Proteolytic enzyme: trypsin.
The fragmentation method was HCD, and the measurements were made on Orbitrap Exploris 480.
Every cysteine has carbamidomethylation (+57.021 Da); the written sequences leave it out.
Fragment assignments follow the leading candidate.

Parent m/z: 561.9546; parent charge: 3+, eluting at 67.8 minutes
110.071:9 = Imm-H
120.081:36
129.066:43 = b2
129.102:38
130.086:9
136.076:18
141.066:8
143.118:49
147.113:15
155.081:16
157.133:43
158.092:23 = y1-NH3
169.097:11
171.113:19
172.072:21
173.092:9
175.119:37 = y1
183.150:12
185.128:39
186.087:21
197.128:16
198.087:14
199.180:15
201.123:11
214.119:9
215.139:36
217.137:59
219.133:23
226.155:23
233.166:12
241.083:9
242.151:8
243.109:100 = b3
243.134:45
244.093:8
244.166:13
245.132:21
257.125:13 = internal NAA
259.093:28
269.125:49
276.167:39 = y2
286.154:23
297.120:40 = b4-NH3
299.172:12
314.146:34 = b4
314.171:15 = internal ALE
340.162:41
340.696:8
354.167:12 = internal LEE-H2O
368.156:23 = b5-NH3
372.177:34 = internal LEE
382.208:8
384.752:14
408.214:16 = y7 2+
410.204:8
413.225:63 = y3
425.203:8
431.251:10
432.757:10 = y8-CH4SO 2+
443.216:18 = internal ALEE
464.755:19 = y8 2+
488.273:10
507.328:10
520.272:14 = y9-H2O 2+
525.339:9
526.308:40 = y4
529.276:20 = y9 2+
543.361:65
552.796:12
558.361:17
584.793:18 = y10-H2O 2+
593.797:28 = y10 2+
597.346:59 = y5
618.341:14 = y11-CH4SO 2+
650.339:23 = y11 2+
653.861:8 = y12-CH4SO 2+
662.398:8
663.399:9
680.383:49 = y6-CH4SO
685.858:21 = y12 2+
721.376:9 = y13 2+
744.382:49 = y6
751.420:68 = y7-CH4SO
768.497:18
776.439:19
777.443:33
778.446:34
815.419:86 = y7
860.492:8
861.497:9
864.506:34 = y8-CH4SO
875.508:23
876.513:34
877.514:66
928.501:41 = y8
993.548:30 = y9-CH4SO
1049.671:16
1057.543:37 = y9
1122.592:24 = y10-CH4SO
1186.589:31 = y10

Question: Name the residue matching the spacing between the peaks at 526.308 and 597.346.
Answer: The separation is 71.038, consistent with alanine (A) at residue mass 71.037.

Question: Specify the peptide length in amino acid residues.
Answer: 16 residues long.

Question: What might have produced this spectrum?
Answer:
* AGNAALEELAM(+15.99)ALHTR	secure
Another precursor seems to contribute: GIQLDGIEFPKPALPLSVKPK/4 at m/z 562.58, with 147.113 = y1; 171.113 = b2; 244.166 = y2; 299.172 = b3; 558.361 = y5; 768.497 = y7; 1049.671 = y10